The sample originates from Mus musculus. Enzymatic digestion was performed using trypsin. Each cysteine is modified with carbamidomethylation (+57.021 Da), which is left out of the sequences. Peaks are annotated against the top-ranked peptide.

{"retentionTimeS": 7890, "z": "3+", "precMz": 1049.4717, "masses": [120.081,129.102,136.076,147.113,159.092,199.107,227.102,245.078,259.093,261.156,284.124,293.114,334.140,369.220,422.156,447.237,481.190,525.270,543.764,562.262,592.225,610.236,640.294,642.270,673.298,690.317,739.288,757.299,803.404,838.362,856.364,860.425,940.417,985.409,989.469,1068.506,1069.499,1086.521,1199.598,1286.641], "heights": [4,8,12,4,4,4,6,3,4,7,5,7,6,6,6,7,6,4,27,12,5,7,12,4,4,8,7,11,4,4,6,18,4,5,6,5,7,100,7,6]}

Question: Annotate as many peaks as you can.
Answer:
y1 +K 147.113
y2 +N 261.156
y3 +W 447.237
y4 +D 562.262
y5 +Q 690.317
y6 +L 803.404
y7 +G 860.425
y8 +E 989.469
y9 +P 1086.521
y9^2 543.764
y10 +L 1199.598
y11 +S 1286.641
b4 481.190
b5 +E 610.236
b6 +F 757.299
b7 +V 856.364
b8 +E 985.409
y1-H2O 129.102
y5-NH3 673.298
y9-H2O 1068.506
y9-NH3 1069.499
b3-H2O 334.140
b5-H2O 592.225
b6-H2O 739.288
b7-H2O 838.362
int PE-CO 199.107
int PE 227.102
int DE 245.078
int EE 259.093
int PEG 284.124
int YE 293.114
int YEE 422.156
int PEGLQ 525.270
int PEGLQD 640.294
Imm-F 120.081
Imm-Y 136.076
Imm-W 159.092

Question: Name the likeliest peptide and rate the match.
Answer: STYEEFVEGTGSLDEDTSLPEGLQDWNK 0.99

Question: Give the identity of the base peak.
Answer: Ion: y9. m/z: 1086.521. Corresponds to the last 9 residues (PEGLQDWNK), charge 1+.